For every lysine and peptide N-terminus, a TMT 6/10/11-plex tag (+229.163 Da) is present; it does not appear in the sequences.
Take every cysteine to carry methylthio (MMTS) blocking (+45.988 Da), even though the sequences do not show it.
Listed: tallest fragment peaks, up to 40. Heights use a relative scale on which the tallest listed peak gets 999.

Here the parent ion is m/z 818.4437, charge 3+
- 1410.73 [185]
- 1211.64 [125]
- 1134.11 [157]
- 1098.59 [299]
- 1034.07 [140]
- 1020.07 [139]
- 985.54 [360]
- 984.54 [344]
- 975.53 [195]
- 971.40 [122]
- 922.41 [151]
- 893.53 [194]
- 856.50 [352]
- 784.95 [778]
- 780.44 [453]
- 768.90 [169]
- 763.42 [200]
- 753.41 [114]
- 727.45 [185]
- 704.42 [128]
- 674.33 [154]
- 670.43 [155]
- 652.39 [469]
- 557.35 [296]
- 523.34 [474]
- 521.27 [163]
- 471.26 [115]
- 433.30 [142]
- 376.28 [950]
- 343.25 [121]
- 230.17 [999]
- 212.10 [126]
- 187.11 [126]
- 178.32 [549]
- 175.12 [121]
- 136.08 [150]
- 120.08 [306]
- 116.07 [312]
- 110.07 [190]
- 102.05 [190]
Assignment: IVDLGEEPEKPAGSSVEAAP, probability 0.99
Mods: only the fixed ones
Calculated monoisotopic mass: 2452.3103 Da
Matched intensity: 47%
Taxon: Mus musculus
Neutral mass: 2452.309 Da
Order not fixed by the main ion series: V2-D3, P8-E9, P11-S15
Matched peaks:
116.07	y1
187.11	y2
343.25	b1
557.35	b3
670.43	b4
727.45	b5
856.50	b6
985.54	b7
1211.64	b9
784.95	b10^2
984.54	b15^2
1034.07	b16^2
1098.59	b17^2
1134.11	b18^2
975.53	b15-18^2
102.05	E immonium
230.17	intact tag

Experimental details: Sampled organism(s): Mus musculus. Experimental condition: strain: C57BL/6J; material: quadriceps muscle; extract: TiO2 phosphopeptide enrichment (acetyl-lysine flow-through); sex: female; mixed groups: young, aged, aged + Corylin, pooled reference. Proteins were subjected to digestion with trypsin. Which instrument? Orbitrap Fusion Lumos.